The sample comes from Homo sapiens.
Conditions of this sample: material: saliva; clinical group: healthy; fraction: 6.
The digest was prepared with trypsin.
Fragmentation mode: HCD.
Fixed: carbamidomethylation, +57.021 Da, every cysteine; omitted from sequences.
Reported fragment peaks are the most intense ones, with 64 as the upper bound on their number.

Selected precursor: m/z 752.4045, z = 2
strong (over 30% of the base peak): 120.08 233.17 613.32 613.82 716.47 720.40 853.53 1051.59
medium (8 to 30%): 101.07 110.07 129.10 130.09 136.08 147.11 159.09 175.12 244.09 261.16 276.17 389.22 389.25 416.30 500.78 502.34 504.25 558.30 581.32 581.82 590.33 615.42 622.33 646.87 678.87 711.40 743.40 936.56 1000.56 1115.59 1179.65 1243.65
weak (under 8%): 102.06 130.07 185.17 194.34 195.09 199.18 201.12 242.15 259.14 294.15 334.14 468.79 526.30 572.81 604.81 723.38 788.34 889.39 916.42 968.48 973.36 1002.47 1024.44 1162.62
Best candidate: FLQDM[Oxidation]HTLLLTR
Probability: 99%
Also possible: n/a
Chemical formula: C67H110N18O19S
Theoretical neutral mass: 1502.7915 Da
Share of listed intensity explained: 78%
Source protein: Sterile alpha motif domain-containing protein 9 (SAMD9, Q5K651)
Taxon: Homo sapiens
Residues whose order the peaks leave open: none
Interpreted peaks:
720.40	precursor-CH4SO++
120.08	imm(F)
233.17	a2
853.53	y7
716.47	y6
613.82	y10-NH3++
1051.59	y9-CH4SO
613.32	y10-H2O++
101.07	imm(Q)
175.12	y1
389.25	y3
261.16	b2
1115.59	y9
622.33	y10++
1179.65	y10-CH4SO
502.34	y4
615.42	y5
678.87	y11++
936.56	y8-CH4SO
110.07	imm(H)
1243.65	y10
646.87	y11-CH4SO++
743.40	precursor-H2O++
276.17	y2
590.33	y10-CH4SO++
1000.56	y8
244.09	int(QD)
500.78	y8++
504.25	b4
558.30	y9++
389.22	b3
889.39	b7
242.15	int(LQ)
259.14	y2-NH3
1002.47	b8
468.79	y8-CH4SO++
788.34	b6
526.30	y9-CH4SO++